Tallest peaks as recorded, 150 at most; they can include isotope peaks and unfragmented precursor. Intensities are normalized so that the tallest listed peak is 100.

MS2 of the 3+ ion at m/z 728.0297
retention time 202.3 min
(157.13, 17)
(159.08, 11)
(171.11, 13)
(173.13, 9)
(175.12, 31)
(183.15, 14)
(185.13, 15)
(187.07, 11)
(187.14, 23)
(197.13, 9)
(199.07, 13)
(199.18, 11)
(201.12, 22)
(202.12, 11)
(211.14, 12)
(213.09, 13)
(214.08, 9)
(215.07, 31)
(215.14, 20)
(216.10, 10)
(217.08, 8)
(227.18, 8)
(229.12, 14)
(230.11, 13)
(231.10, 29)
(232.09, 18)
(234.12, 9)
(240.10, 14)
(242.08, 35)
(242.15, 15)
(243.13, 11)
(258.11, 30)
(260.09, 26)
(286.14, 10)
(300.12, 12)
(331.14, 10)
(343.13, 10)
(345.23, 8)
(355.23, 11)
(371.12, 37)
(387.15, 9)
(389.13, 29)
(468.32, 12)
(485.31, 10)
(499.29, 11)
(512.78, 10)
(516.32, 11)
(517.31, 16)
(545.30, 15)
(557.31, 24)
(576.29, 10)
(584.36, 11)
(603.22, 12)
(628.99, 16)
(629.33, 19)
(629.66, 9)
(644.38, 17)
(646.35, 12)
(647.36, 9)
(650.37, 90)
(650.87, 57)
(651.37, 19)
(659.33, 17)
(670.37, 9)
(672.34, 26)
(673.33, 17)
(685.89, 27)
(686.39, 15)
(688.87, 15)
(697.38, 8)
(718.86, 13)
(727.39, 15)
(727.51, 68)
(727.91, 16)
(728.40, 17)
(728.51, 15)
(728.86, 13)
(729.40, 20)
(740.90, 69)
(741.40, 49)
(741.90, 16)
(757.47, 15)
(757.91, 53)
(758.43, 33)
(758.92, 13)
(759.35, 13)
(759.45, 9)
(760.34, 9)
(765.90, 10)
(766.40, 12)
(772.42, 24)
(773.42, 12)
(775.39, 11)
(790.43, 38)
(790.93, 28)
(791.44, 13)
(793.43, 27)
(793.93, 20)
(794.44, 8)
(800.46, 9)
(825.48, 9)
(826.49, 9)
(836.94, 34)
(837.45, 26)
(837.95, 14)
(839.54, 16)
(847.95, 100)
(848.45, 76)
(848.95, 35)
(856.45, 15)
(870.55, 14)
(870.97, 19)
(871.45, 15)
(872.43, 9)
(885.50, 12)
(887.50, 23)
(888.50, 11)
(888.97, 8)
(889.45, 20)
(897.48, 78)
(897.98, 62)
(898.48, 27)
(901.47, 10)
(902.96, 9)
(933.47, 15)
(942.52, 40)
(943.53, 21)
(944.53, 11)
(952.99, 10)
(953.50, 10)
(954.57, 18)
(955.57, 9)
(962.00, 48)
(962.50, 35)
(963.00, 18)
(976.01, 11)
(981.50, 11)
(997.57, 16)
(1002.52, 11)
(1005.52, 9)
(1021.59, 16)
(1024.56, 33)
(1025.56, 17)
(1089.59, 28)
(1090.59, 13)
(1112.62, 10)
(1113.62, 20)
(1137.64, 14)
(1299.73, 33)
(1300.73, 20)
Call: [Carbamidomethyl]-DSEVDVSQQLHQLESLAAR
Probability: 0.55
Other possibilities: D[Carbamidomethyl]SEVDVSQQLHQLESLAAR - 0.15
The peaks do not settle the modification site.
Precursor neutral mass: 2181.067 Da
Assigned peaks (first sequence):
* 175.12 = y_1
* 232.09 = a_2
* 242.08 = b_2-H2O
* 260.09 = b_2
* 371.12 = b_3-H2O
* 389.13 = b_3
* 512.78 = y_9++
* 517.31 = y_5
* 603.22 = b_5
* 646.35 = y_6
* 647.36 = y_6 M+1
* 688.87 = y_12-NH3++
* 697.38 = y_12++
* 740.90 = y_13++
* 741.40 = y_13++ M+1
* 741.90 = y_13++ M+2
* 790.43 = y_14++
* 790.93 = y_14++ M+1
* 791.44 = y_14++ M+2
* 847.95 = y_15++
* 848.45 = y_15++ M+1
* 848.95 = y_15++ M+2
* 887.50 = y_8
* 888.97 = y_16-NH3++
* 897.48 = y_16++
* 897.98 = y_16++ M+1
* 898.48 = y_16++ M+2
* 952.99 = y_17-H2O++
* 962.00 = y_17++
* 962.50 = y_17++ M+1
* 963.00 = y_17++ M+2
* 1005.52 = y_18++
* 1024.56 = y_9
* 1025.56 = y_9 M+1
* 1137.64 = y_10

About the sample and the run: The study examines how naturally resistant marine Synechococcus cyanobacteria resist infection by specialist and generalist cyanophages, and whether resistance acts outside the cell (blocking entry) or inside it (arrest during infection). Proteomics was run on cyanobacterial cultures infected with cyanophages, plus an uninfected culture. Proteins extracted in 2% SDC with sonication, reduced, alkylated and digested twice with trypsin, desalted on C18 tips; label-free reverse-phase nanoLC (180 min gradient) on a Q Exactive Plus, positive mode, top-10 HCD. The sample: organism: Synechococcus; treatment: cyanophage infection. The proteins underwent trypsin digestion. Fragmented using HCD.